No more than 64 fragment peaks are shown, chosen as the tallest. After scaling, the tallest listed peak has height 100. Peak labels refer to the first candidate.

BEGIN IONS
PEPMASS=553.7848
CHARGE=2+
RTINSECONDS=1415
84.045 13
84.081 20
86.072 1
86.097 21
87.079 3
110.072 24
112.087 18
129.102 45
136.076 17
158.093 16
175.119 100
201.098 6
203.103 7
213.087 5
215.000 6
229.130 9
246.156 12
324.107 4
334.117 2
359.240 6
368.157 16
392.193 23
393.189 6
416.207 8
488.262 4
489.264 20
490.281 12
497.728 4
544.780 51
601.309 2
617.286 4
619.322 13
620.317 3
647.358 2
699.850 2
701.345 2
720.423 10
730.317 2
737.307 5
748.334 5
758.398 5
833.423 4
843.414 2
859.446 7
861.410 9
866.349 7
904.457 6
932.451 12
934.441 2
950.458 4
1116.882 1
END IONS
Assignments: 84.045 immonium E-H2O, 86.097 immonium L/I, 112.087 immonium R-NH3, 158.093 y(1)-NH3+, 175.119 y(1)+, 203.103 a(2)+, 213.087 b(2)-H2O+, 229.130 y(2)-NH3+, 246.156 y(2)+, 359.240 y(3)+, 489.264 y(8)++, 490.281 y(4)+, 544.780 parent-H2O++, 601.309 y(5)-H2O+, 617.286 b(5)+, 619.322 y(5)+, 730.317 b(6)-H2O+, 748.334 b(6)+, 758.398 y(6)-NH3+, 833.423 a(7)+, 859.446 y(7)-NH3+, 861.410 b(7)+, 904.457 a(8)+, 932.451 b(8)+
Potential peptides:
- ETTREMIAR 99%
PTMs: none
Monoisotopic mass: 1105.5550 Da
Error: +0.0 ppm
Cleavages seen: 6 of 8
Protein match: Mitochondrial carrier homolog 2 (Mtch2, Q791V5)
Protein positions: 123-131
Organism: Mus musculus
Neutral mass: 1105.555 Da

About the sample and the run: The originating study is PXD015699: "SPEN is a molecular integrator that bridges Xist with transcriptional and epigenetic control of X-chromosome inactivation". Source organism: Mus musculus. Sample details: material: nuclear extract; extract: GFP-trap immunoprecipitate. Cleaved with trypsin. The fragmentation method was HCD, and the measurements were made on Q Exactive HF-X.